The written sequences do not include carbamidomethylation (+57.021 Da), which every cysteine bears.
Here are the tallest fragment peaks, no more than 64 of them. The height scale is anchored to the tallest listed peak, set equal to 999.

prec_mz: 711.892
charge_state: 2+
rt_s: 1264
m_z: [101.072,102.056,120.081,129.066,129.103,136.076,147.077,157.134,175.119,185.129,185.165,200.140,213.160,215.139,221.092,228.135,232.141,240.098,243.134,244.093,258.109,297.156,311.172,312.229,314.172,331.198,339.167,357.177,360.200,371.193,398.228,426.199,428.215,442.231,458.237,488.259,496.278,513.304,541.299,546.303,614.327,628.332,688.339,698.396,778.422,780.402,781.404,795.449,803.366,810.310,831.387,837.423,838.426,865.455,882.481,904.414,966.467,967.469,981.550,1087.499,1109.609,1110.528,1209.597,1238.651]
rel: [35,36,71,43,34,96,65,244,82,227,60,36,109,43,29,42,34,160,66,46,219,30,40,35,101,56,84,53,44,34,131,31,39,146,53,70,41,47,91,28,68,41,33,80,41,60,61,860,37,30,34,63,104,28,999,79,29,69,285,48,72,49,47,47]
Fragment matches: y1 +R 175.12, y3 +AN 360.20, y4 +Q 488.26, y6 +PI 698.40, y7 +P 795.45, y7++ 398.23, y8 +S 882.48, y9 +V 981.55, y10 +Q 1109.61, y11 +E 1238.65, b2 +AI 185.13, b3 +E 314.17, b4 +Q 442.23, b5 +V 541.30, b6 +S 628.33, y7-NH3 778.42, y8-NH3 865.46, y10-H2O++ 546.30, a2 157.13, a5 513.30, int QV-CO 200.14, int IE-CO 215.14, int QV 228.14, int EQ-H2O 240.10, int IE 243.13, int EQ 258.11, int EQV-H2O 339.17, int EQV 357.18, int IEQ 371.19, Q immonium 101.07, E immonium 102.06
Top candidate: AIEQVSPPIQANR
Conf.: 99%
Mods: none | Calculated mass: 1421.7627 Da | Matched intensity: 72% | Bonds covered: 9 of 12 | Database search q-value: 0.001 | Taxon: Legionella pneumophila | Measured neutral mass: 1421.769 Da | Residues the ladder does not order: A1-I2, P8-I9, A11-N12

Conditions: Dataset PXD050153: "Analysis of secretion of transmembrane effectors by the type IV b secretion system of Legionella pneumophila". The origin of the sample is Legionella pneumophila. Enzymatic digestion was performed using trypsin. How were the spectra acquired? On Q Exactive, using HCD.